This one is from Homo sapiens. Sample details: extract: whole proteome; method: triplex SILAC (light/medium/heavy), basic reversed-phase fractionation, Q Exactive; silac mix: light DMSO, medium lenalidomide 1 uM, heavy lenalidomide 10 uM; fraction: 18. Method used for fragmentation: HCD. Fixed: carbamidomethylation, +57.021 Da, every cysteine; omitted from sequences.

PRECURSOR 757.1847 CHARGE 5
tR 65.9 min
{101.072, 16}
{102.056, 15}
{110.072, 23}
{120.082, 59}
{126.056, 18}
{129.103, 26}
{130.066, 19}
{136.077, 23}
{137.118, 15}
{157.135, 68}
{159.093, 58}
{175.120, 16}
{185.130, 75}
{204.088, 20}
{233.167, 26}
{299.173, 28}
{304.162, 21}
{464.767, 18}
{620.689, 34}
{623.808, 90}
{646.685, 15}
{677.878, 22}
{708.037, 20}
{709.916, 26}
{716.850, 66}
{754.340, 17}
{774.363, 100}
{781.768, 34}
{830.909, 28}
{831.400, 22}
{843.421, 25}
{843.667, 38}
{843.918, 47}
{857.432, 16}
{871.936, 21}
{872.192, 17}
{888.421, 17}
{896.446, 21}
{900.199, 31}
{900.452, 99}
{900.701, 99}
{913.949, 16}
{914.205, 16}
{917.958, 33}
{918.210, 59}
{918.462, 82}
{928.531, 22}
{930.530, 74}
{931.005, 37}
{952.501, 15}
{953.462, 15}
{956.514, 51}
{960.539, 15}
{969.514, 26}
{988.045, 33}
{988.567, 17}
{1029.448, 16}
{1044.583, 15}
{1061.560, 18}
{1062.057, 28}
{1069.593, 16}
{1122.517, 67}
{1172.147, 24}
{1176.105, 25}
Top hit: IANLFNRYPALHKPENQDIDWGALEGETREER, 90%
Formula: C166H253N49O53
Calculated mass: 3780.8608 Da
Cleavages seen: 10 of 31
Protein match: Plastin-2 (LCP1, P13796)
Neutral mass: 3780.887 Da
Assignments: y1 175.12, y2 304.16, y11^2 623.81, y12^2 716.85, y13^2 774.36, y14^2 830.91, y15^2 888.42, y19^2 1122.52, b2 185.13, b3 299.17, b18^2 1061.56, b18^3 708.04, b16-H2O^2 931.01, a2 157.14, imm(Q) 101.07, imm(E) 102.06, imm(H) 110.07, imm(F) 120.08, imm(Y) 136.08, imm(W) 159.09, b18^2 iso1 1062.06